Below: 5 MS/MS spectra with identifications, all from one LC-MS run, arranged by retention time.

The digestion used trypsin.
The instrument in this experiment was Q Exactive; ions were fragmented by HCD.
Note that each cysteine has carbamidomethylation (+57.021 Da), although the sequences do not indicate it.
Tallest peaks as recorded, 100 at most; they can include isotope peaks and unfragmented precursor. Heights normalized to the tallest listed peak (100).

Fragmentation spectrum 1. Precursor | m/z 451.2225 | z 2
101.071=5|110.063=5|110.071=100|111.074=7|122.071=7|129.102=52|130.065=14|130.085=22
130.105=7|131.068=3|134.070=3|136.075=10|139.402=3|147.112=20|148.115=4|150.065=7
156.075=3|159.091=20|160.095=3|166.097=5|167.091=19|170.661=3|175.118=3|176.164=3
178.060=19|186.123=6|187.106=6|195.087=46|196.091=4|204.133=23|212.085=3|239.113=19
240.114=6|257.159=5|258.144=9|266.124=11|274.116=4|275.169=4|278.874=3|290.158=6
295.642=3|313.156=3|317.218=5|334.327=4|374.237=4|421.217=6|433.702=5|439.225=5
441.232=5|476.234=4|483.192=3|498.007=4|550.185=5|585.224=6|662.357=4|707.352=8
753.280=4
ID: GHAMMGIGK (99%)
Elemental formula: C37H64N12O10S2 | Bonds covered: 6 of 8 | Measured neutral mass: 900.430 Da
What each peak is: y1 +K 147.112; y2 +G 204.133; y3 +I 317.218; y4 +G 374.237; y7 +AMM 707.352; b2 +GH 195.087; b3 +A 266.124; b6 +MMG 585.224; y1-H2O 129.102; y1-NH3 130.085; y2-H2O 186.123; y2-NH3 187.106; a2 167.091; imm H 110.071; imm H isotope 111.074; y1-H2O isotope 130.105; y1 isotope 148.115; b2 isotope 196.091

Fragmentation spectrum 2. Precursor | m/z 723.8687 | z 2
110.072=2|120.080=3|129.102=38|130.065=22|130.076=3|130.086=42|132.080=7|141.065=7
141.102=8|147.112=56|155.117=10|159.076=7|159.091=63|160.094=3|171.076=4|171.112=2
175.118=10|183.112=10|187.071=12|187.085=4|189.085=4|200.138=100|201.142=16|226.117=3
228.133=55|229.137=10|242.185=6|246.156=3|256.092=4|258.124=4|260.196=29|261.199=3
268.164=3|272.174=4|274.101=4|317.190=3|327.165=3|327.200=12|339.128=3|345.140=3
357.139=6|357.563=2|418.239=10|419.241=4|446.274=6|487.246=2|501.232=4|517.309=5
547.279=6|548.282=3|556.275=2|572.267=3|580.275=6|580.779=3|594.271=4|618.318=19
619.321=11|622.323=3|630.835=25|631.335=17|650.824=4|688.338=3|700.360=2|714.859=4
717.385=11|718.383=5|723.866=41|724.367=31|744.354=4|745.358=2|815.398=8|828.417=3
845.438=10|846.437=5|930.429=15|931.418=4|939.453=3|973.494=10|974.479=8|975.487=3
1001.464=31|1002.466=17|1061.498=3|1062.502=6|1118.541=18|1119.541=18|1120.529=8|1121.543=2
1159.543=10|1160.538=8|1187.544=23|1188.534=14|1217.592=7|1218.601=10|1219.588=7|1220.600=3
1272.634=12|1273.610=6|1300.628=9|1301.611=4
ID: ADSTVNRGEAWLK (99%)
Elemental formula: C62H99N19O21 | Bonds covered: 8 of 12 | Measured neutral mass: 1445.723 Da
What each peak is: y1 +K 147.112; y2 +L 260.196; y3 +W 446.274; y4 +A 517.309; y11++ 630.835; y12++ +D 688.338; b2 +AD 187.071; b3 +S 274.101; b7 744.354; b9 +GE 930.429; b10 +A 1001.464; b10++ 501.232; b11 +W 1187.544; b11++ 594.271; b12 +L 1300.628; b12++ 650.824; y1-H2O 129.102; y1-NH3 130.086; y2-H2O 242.185; y11-NH3++ 622.323; b3-H2O 256.092; b4-H2O 357.139; a2 159.076; a11 1159.543; a12 1272.634; precursor-H2O++ 714.859; precursor++ 723.866; imm W 159.091; imm W isotope 160.094; y2 isotope 261.199; y11++ isotope 631.335; precursor++ isotope 724.367; b7 isotope 745.358; b10 isotope 1002.466; a11 isotope 1160.538

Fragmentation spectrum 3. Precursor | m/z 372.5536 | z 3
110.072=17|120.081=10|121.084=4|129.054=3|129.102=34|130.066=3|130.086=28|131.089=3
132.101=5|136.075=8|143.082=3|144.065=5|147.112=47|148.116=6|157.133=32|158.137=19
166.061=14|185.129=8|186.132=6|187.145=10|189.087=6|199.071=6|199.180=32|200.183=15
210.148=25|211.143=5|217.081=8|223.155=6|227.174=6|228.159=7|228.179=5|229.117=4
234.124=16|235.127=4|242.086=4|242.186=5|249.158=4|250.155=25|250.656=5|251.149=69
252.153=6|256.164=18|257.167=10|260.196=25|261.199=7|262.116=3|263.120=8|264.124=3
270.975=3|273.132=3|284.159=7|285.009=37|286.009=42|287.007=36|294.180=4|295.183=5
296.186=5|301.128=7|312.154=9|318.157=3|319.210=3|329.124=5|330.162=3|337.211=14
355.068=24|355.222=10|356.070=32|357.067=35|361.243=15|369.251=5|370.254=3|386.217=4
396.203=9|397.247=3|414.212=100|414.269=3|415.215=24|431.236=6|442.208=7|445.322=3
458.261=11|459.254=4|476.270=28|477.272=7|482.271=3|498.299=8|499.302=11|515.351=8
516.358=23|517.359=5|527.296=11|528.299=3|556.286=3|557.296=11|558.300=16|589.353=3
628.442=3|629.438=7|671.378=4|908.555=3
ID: LHYILDTLK (99%)
Elemental formula: C53H86N12O14 | Bonds covered: 7 of 8 | Measured neutral mass: 1114.639 Da
What each peak is: y1 +K 147.112; y2 +L 260.196; y3 +T 361.243; y4 +D 476.270; y5 +L 589.353; y5++ 295.183; b2 +LH 251.149; b3 +Y 414.212; b4 +I 527.296; y1-H2O 129.102; y1-NH3 130.086; y2-H2O 242.186; y4-H2O 458.261; b3-H2O 396.203; a2 223.155; a3 386.217; a4 499.302; LDT-H2O internal 312.154; LDT internal 330.162; imm H 110.072; imm Y 136.075; y1-NH3 isotope 131.089; y1 isotope 148.116; b2 isotope 252.153; y2 isotope 261.199; b3 isotope 415.215; y4 isotope 477.272; b4 isotope 528.299

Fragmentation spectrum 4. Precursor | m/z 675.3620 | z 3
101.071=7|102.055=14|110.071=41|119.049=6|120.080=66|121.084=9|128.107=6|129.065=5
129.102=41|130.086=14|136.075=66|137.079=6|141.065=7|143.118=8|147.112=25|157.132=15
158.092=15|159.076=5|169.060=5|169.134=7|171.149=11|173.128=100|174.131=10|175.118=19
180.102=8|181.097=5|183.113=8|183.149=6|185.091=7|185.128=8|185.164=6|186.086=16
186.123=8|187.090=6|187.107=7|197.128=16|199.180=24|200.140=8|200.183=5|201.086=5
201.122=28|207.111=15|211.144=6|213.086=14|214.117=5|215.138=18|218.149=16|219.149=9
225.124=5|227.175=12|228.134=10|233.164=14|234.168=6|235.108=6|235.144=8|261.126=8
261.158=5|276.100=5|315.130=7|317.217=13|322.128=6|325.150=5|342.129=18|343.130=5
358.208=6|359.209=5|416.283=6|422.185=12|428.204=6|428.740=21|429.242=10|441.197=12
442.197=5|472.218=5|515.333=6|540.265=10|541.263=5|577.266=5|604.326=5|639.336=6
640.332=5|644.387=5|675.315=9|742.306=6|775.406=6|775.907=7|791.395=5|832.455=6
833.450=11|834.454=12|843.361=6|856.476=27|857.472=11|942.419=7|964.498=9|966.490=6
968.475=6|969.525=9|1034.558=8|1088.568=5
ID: SIM[Oxidation]QETHVLLPDEVVVAK (99%)
Elemental formula: C89H150N22O29S | Bonds covered: 9 of 17 | Measured neutral mass: 2023.064 Da
What each peak is: y1 +K 147.112; y2 +A 218.149; y3 +V 317.217; y4 +V 416.283; y6 +EV 644.387; y8 +PD 856.476; y8++ 428.740; b2 +SI 201.122; b7 843.361; b7++ 422.185; b8 +V 942.419; y1-H2O 129.102; y1-NH3 130.086; y2-H2O 200.140; b2-H2O 183.113; b5-CH4SO 541.263; a2 173.128; PDE internal 342.129; PDEV internal 441.197; PDEVV internal 540.265; PDEVVV internal 639.336; imm Q 101.071; imm E 102.055; imm H 110.071; a2 isotope 174.131; PDE internal isotope 343.130; y8++ isotope 429.242; PDEV internal isotope 442.197; y8 isotope 857.472

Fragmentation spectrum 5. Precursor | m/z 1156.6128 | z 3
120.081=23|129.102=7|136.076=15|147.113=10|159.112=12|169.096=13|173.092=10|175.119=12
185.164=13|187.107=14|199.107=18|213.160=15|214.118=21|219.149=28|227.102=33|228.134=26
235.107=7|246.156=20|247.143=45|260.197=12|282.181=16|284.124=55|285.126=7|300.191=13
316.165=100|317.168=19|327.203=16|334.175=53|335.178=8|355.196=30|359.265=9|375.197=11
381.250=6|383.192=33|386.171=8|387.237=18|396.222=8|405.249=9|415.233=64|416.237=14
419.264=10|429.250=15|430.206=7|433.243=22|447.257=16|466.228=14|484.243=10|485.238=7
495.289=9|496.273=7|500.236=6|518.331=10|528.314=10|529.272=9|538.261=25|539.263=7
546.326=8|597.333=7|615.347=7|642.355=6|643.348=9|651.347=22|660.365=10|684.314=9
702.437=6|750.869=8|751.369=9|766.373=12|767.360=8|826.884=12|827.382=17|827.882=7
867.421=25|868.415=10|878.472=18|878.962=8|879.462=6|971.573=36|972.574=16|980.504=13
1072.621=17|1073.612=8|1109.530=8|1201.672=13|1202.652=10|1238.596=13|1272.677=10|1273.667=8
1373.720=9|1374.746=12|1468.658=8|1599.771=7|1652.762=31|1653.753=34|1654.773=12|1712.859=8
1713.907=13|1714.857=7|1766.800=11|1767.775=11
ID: VNLNLGYSHPIEYVLPEGVTAETPTATEIVLK (90%)
Elemental formula: C158H251N37O50 | Bonds covered: 12 of 31 | Measured neutral mass: 3466.817 Da
What each peak is: y1 +K 147.113; y2 +L 260.197; y3 +V 359.265; y6 +TEI 702.437; y7++ +A 387.237; y9 +PT 971.573; y10 +T 1072.621; y11 +E 1201.672; y17++ 878.472; b2 +VN 214.118; b3 +L 327.203; b13++ 750.869; y1-H2O 129.102; y8-NH3++ 429.250; b9-H2O 980.504; imm Y 136.076; b13++ isotope 751.369; y9 isotope 972.574